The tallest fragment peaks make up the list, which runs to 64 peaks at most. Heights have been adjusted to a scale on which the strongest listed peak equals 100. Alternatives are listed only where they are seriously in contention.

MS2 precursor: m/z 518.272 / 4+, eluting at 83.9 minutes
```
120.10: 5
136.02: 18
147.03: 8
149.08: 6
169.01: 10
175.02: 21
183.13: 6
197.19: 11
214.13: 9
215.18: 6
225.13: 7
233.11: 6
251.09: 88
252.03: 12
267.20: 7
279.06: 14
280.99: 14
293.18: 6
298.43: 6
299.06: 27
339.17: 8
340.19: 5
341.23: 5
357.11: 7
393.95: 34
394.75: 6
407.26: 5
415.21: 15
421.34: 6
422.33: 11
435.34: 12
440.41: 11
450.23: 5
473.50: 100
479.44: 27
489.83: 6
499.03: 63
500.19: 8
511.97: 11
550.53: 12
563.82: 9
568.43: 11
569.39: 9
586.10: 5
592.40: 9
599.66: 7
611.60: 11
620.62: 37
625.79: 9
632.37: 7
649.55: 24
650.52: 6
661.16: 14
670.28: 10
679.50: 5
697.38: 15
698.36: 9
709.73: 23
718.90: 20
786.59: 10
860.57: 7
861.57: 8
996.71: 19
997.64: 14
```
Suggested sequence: DYQLDPVSGVPLHVDFLR
Assignment confidence: 99%
Other contenders: none found
Mods: none; Intensity explained: 63%; Organism: Methylorubrum extorquens; Measured neutral mass: 2069.059 Da
Peak annotations:
- 120.10: imm F
- 136.02: imm Y
- 175.02: y1
- 251.09: a2
- 279.06: b2
- 393.95: y6^2+
- 407.26: b3
- 435.34: y3
- 473.50: y13-H2O^3+
- 479.44: b9-H2O^2+ or y13^3+
- 499.03: y8^2+
- 550.53: y4
- 611.60: y11-H2O^2+
- 620.62: y11^2+
- 632.37: y5-NH3
- 649.55: y5
- 650.52: y5 13C
- 661.16: y12-H2O^2+
- 670.28: y12^2+
- 709.73: y13-H2O^2+
- 718.90: y13^2+
- 786.59: y6
- 996.71: y8
- 997.64: y8 13C

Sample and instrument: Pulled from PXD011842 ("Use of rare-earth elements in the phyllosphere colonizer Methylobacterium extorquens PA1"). The sample was prepared from Methylorubrum extorquens PA1. Conditions of this sample: strain: PA1; material: bacterial cells. Enzymatic digestion was performed using trypsin. Precursors were fragmented using HCD; instrument: Orbitrap Fusion. Fragment m/z values are accurate only to about 0.5.